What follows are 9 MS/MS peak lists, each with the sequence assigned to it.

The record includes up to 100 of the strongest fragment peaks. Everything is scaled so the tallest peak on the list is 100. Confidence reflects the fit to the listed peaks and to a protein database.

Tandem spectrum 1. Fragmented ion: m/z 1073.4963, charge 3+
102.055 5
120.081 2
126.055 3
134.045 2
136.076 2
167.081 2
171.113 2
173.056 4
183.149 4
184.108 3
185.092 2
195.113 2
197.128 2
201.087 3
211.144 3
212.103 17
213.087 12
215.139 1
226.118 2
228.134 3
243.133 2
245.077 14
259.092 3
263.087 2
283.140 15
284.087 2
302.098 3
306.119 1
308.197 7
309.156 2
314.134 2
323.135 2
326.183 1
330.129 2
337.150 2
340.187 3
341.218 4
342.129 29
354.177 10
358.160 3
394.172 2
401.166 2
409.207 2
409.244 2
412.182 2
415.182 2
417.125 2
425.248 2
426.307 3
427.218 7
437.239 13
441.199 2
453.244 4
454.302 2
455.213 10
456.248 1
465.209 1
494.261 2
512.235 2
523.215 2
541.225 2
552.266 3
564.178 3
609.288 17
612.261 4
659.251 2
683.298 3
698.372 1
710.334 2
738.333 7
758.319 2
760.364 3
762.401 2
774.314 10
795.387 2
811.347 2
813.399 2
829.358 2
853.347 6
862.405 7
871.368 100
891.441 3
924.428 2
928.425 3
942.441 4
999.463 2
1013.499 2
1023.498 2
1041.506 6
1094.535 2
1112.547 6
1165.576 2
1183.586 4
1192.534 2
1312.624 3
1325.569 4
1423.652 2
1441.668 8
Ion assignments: 871.368 is y8, 342.129 is int. PDE, 609.288 is int. PPLEGD, 212.103 is int. PN, 283.140 is int. PNA, 245.077 is y2-H2O, 437.239 is int. EIPP, 213.087 is int. PD, 455.213 is int. PDEI, 354.177 is int. PNAA, 774.314 is y7, 1441.668 is b14, 308.197 is int. IPP, 1041.506 is b10, 1112.547 is b11, 102.055 is imm(E), 942.441 is b9, 453.244 is int. PNAAV, 1183.586 is b12, 1325.569 is y12, 173.056 is int. GD, 341.218 is b4, 183.149 is int. IP-CO, 1312.624 is b13, 340.187 is int. EIP, 564.178 is y5, 552.266 is int. PDEIP, 228.134 is int. GLG, 184.108 is int. PN-CO, 426.307 is a5, 201.087 is int. AE, 259.092 is int. EE, 302.098 is int. EGD, 211.144 is int. IP, 358.160 is int. IDE, 512.235 is int. PLEGD, 494.261 is int. PPLEG, 1023.498 is b10-H2O, 924.428 is b9-H2O, 185.092 is int. PD-CO, 263.087 is y2, 454.302 is b5, 197.128 is int. VP, 134.045 is y1, 284.087 is int. EGD-H2O, 813.399 is b8, 243.133 is int. EI, 1423.652 is b14-H2O, 659.251 is y6-H2O, 171.113 is b2, 795.387 is b8-H2O, 195.113 is int. PP, 1165.576 is b12-H2O, 330.129 is int. AEE, 412.182 is int. EPNA, 401.166 is int. AAEE, 1094.535 is b11-H2O, 415.182 is int. GIDE, 417.125 is y4-H2O, 441.199 is int. VPDE, 698.372 is b7, 215.139 is int. EI-CO
Putative peptide: LGLGIDEDEVAAEEPNAAVPDEIPPLEGDED
Match confidence: very high
Modifications: none | Protein's organism: Homo sapiens

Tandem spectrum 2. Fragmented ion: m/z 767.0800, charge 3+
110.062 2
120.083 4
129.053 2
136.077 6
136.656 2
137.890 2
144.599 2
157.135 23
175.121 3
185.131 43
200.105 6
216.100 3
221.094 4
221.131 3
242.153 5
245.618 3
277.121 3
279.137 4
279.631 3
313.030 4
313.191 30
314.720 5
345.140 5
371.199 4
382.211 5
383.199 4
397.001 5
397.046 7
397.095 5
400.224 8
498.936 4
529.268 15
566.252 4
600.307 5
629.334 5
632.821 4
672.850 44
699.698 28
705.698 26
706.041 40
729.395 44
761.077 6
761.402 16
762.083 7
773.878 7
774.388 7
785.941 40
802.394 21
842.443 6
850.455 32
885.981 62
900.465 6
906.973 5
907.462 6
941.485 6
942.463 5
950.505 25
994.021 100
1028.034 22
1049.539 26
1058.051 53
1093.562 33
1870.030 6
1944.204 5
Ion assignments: 994.021 is y18²⁺, 885.981 is y16²⁺, 1058.051 is y19²⁺, 672.850 is y12²⁺, 729.395 is y13²⁺, 185.131 is b2, 785.941 is y14²⁺, 1093.562 is y20²⁺, 850.455 is y15²⁺, 313.191 is b3, 1049.539 is y19-NH3²⁺, 705.698 is y19³⁺, 950.505 is y17²⁺, 157.135 is a2, 761.402 is parent-NH3³⁺, 529.268 is b5, 400.224 is b4, 200.105 is int. AQ, 842.443 is b8, 761.077 is parent-H2O³⁺, 600.307 is b6, 314.720 is y5²⁺, 382.211 is b4-H2O, 629.334 is y11²⁺, 383.199 is b4-NH3, 371.199 is int. ADLA, 216.100 is int. QS, 175.121 is y1
Putative peptide: IAQSEAELISDEAQADLALRR
Match confidence: high
Modifications: none

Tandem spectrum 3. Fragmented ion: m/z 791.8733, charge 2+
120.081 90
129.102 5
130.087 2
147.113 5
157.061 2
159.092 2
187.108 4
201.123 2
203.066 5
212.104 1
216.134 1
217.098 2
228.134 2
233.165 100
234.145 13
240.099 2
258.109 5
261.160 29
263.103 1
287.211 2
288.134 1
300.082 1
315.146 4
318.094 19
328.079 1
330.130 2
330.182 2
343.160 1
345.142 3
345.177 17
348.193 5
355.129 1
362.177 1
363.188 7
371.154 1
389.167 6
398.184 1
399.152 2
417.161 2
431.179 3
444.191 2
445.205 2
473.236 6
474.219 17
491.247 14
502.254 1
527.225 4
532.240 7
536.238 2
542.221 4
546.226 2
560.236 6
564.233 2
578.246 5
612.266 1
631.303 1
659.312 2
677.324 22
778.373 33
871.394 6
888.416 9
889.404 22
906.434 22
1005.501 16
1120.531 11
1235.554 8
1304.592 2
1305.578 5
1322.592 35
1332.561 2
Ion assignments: 233.165 is a2, 120.081 is imm(F), 1322.592 is y11, 778.373 is y6, 261.160 is b2, 318.094 is int. SDD, 345.177 is y3-H2O, 474.219 is y4-NH3, 1005.501 is y8, 491.247 is y4, 234.145 is y2, 1120.531 is y9, 888.416 is b8-H2O, 1235.554 is y10, 363.188 is y3, 560.236 is b5-H2O, 473.236 is y4-H2O, 129.102 is y1-H2O, 348.193 is b3, 203.066 is int. SD, 147.113 is y1, 578.246 is b5, 258.109 is int. QE, 315.146 is int. WQ, 345.142 is int. QES, 431.179 is int. LSDD, 417.161 is int. SDDV, 130.087 is y1-NH3, 445.205 is b4-H2O, 201.123 is int. LS, 159.092 is imm(W), 444.191 is int. WQE, 228.134 is int. VQ, 330.130 is int. DDV, 240.099 is int. QE-H2O, 330.182 is b3-H2O, 216.134 is y2-H2O, 300.082 is int. SDD-H2O, 288.134 is int. TW, 343.160 is int. DVQ
Putative peptide: FLSDDVQTWQESK
Match confidence: very high
Modifications: none | Protein's organism: Homo sapiens

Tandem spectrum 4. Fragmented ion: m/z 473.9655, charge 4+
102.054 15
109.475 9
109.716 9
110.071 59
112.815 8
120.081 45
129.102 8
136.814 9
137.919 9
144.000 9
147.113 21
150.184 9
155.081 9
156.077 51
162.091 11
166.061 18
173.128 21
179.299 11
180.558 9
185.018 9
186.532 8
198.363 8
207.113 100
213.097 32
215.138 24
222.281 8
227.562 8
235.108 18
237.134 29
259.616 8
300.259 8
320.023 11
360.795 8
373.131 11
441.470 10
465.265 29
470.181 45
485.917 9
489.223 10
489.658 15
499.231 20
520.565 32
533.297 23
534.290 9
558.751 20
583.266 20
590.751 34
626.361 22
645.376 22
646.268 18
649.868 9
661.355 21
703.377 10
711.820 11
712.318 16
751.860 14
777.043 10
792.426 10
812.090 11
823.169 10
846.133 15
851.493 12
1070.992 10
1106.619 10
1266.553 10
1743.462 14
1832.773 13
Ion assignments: 207.113 is a2, 110.071 is imm(H), 156.077 is y1, 120.081 is imm(F), 470.181 is y4, 590.751 is y10²⁺, 213.097 is y2, 520.565 is y13³⁺, 237.134 is int. VH, 558.751 is y10-CH4SO²⁺, 583.266 is y5, 235.108 is b2, 646.268 is y11-H2O²⁺, 712.318 is y6, 102.054 is imm(E), 751.860 is b13-H2O²⁺, 373.131 is y3, 711.820 is y12²⁺
Putative peptide: SFVHLEPM[Oxidation]SHELPC[Carbamidomethyl]GH
Match confidence: very high
Modifications: oxidation on M8 and carbamidomethylation on C14 | Protein's organism: Homo sapiens

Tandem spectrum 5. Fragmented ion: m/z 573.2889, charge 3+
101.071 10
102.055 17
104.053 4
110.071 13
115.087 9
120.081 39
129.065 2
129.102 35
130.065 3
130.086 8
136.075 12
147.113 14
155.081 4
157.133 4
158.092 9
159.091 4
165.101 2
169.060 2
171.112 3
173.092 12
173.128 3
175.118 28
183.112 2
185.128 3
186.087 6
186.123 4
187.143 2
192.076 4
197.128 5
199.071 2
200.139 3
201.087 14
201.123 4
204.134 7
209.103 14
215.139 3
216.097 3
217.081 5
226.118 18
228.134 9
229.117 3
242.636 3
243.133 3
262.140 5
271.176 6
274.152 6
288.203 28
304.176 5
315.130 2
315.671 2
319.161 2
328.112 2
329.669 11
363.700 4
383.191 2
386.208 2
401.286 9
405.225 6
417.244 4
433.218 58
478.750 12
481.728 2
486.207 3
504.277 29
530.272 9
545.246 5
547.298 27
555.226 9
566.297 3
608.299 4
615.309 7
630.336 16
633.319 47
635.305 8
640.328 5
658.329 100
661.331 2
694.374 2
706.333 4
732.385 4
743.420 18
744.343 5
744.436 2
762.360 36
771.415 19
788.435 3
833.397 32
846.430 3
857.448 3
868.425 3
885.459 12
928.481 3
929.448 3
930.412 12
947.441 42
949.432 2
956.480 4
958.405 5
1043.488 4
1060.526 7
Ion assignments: 658.329 is b5, 433.218 is b3, 633.319 is y5, 947.441 is y8, 120.081 is imm(F), 762.360 is y6, 833.397 is y7, 504.277 is y4, 288.203 is y2, 175.118 is y1, 771.415 is b6, 226.118 is int. PQ, 743.420 is a6, 102.055 is imm(E), 630.336 is a5, 201.087 is int. AE, 173.092 is int. AE-CO, 930.412 is y8-NH3, 885.459 is b7, 478.750 is b8²⁺, 329.669 is b5²⁺, 101.071 is imm(Q), 530.272 is b4, 228.134 is int. IN, 158.092 is y1-NH3, 1060.526 is y9, 615.309 is y5-H2O, 271.176 is y2-NH3, 186.087 is int. NA, 405.225 is a3, 304.176 is b2, 217.081 is int. ES, 417.244 is y3, 1043.488 is y9-NH3, 868.425 is b7-NH3, 200.139 is int. IN-CO, 243.133 is int. EI, 215.139 is int. EI-CO, 315.130 is int. NAE, 199.071 is int. ES-H2O, 386.208 is b6²⁺
Putative peptide: RFEPQINAEESEIR
Match confidence: very high
Modifications: none

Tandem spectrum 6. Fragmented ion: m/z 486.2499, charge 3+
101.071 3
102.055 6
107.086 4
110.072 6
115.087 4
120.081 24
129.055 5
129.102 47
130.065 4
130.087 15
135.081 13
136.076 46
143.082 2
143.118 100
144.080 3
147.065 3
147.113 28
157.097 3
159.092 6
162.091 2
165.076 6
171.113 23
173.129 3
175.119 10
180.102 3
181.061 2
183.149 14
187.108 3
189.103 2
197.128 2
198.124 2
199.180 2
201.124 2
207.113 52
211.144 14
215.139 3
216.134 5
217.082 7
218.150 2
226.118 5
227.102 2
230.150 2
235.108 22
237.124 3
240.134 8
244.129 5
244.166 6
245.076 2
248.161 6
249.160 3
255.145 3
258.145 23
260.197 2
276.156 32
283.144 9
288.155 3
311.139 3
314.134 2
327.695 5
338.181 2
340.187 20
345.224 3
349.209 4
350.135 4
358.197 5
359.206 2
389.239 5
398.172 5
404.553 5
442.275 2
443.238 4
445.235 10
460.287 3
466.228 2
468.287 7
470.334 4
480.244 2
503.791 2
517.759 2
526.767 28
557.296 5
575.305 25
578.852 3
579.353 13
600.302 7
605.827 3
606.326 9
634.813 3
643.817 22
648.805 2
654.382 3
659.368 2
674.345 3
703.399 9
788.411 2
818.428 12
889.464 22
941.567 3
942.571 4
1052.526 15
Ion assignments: 143.118 is a2, 207.113 is int. SF-CO, 129.102 is y1-H2O, 136.076 is imm(Y), 147.113 is y1, 526.767 is y9²⁺, 575.305 is y5, 120.081 is imm(F), 258.145 is b3, 171.113 is b2, 235.108 is int. SF, 889.464 is y8, 643.817 is y11²⁺, 130.087 is y1-NH3, 1052.526 is y9, 818.428 is y7, 445.235 is y8²⁺, 703.399 is y6, 283.144 is int. FY-CO, 240.134 is b3-H2O, 600.302 is y10²⁺, 102.055 is imm(E), 248.161 is y2, 398.172 is int. SFY, 557.296 is y5-H2O, 216.134 is int. DK-CO, 244.129 is int. DK, 350.135 is int. YAD, 349.209 is y3, 311.139 is int. FY, 173.129 is int. LS-CO, 634.813 is y11-H2O²⁺, 288.155 is y5²⁺, 480.244 is parent-H2O³⁺, 230.150 is a3, 201.124 is int. LS, 517.759 is y9-H2O²⁺, 227.102 is int. PE
Putative peptide: GLSFYADKPETTK
Match confidence: very high
Modifications: none | Protein's organism: Homo sapiens

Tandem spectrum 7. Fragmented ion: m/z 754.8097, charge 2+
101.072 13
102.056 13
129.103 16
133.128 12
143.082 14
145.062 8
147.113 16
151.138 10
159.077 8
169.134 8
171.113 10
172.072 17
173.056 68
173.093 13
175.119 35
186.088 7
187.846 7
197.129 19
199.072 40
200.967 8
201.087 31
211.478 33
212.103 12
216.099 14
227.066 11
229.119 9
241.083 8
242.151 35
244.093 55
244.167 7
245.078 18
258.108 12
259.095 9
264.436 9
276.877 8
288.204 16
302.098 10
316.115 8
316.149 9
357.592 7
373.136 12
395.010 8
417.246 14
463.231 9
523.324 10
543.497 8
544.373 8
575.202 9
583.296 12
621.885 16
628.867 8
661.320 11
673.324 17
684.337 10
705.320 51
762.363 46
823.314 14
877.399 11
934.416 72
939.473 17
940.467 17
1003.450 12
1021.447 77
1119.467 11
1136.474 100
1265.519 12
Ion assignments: 1136.474 is y10, 1021.447 is y9, 934.416 is y8, 173.056 is b2, 244.093 is b3, 762.363 is y6, 175.119 is y1, 201.087 is int. AE, 245.078 is int. ED, 288.204 is y2, 417.246 is y3, 216.099 is a3, 173.093 is int. AE-CO, 102.056 is imm(E), 1265.519 is y11, 373.136 is b4, 258.108 is int. GAE, 877.399 is y7, 661.320 is y5, 227.066 is b3-NH3, 575.202 is b6, 316.115 is int. AED, 145.062 is a2
Putative peptide: N[Deamidated]GAEDSGDTEDELR
Match confidence: very high
Modifications: deamidation on N1 | Protein's organism: Homo sapiens

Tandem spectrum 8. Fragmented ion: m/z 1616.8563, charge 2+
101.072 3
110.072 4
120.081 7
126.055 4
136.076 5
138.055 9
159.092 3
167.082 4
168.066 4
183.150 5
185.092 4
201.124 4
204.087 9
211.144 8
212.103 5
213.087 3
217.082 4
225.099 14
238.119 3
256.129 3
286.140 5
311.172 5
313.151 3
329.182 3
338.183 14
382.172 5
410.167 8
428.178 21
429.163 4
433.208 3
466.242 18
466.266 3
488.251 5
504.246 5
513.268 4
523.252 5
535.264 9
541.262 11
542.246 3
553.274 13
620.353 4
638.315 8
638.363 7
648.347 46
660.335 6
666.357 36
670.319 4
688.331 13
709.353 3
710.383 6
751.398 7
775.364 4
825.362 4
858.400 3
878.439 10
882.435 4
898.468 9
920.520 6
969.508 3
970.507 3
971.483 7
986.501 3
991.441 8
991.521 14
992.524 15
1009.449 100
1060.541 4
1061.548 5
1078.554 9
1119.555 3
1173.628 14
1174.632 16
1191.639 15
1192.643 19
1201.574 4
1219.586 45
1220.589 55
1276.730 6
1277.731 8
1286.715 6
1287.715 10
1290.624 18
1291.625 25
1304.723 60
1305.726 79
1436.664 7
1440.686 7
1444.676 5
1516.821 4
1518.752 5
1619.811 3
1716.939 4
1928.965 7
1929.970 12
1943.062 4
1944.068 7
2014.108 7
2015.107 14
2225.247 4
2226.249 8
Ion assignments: 1009.449 is y10, 1305.726 is b12 iso1, 1304.723 is b12, 1220.589 is y12 iso1, 648.347 is b6-H2O, 1219.586 is y12, 666.357 is b6, 1291.625 is y13 iso1, 428.178 is int. PSAGD, 1192.643 is b11 iso1, 1290.624 is y13, 466.242 is b4, 1174.632 is b11-H2O iso1, 1191.639 is b11, 992.524 is b9 iso1, 225.099 is b2, 1173.628 is b11-H2O, 2015.107 is b20 iso1, 991.521 is b9, 338.183 is b3, 553.274 is b5, 1929.970 is y20 iso1, 541.262 is int. PSAGDL, 878.439 is b8, 1078.554 is b10, 535.264 is b5-H2O, 1277.731 is a12 iso1, 211.144 is int. LP, 991.441 is y10-H2O, 1944.068 is b19 iso1, 120.081 is imm(F), 2014.108 is b20, 638.363 is a6, 1928.965 is y20, 1286.715 is b12-H2O, 1276.730 is a12, 212.103 is int. PN, 311.172 is int. PNV, 286.140 is int. GDL, 1061.548 is b10-H2O iso1, 183.150 is int. LP-CO, 217.082 is y2-H2O, 1060.541 is b10-H2O, 110.072 is imm(H), 1201.574 is y12-H2O, 167.082 is int. PS-H2O, 201.124 is int. SL, 185.092 is int. PS, 825.362 is y8, 1943.062 is b19, 329.182 is int. IQS, 213.087 is int. PD, 466.266 is int. PLPSA, 256.129 is int. PSA, 101.072 is imm(Q), 238.119 is int. PSA-H2O, 433.208 is int. GDLF, 313.151 is int. PSAG
Putative peptide: SHIQSLPDLSLLPNVTGGLAPLPSAGDLFSTD
Match confidence: high
Modifications: none | Protein's organism: Homo sapiens

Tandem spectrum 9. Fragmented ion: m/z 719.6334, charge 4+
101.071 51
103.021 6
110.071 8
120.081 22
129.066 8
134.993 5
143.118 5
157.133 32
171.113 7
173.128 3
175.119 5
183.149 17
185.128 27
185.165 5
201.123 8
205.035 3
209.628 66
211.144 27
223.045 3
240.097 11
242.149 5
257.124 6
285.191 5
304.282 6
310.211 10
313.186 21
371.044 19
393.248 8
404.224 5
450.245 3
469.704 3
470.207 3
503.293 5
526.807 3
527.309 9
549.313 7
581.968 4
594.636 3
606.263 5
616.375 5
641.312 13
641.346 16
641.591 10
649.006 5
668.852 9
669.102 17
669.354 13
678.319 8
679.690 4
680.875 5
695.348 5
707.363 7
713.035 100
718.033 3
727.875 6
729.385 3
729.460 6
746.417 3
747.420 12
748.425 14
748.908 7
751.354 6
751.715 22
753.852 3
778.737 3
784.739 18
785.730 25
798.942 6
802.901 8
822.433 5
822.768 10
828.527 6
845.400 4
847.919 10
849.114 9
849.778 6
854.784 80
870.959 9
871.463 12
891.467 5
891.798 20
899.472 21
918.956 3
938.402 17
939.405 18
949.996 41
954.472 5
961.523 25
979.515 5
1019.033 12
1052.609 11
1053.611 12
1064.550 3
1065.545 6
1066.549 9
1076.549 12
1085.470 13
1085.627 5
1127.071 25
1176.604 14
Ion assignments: 854.784 is y22³⁺, 101.071 is imm(Q), 157.133 is a2, 185.128 is b2, 1127.071 is y19²⁺, 961.523 is y16²⁺, 751.715 is y19³⁺, 313.186 is b3, 784.739 is y20³⁺, 641.346 is y16³⁺, 1176.604 is y20²⁺, 641.312 is int. PLVTDD, 1019.033 is y17²⁺, 1076.549 is y18²⁺, 310.211 is int. PLV, 822.768 is y21³⁺ iso1, 110.071 is imm(H), 748.908 is y12²⁺, 729.460 is y6, 828.527 is y7, 175.119 is y1, 503.293 is y4, 822.433 is y21³⁺, 285.191 is a3, 404.224 is y3, 1085.627 is y9, 616.375 is y5, 679.690 is y17³⁺, 718.033 is y18³⁺
Putative peptide: ALQPLVTDDPTQVHHHQEVILVQTR via the M+1 peak
Match confidence: high
Modifications: none | Protein's organism: Homo sapiens

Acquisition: Species of origin: Homo sapiens. For these spectra the fragmentation method was HCD.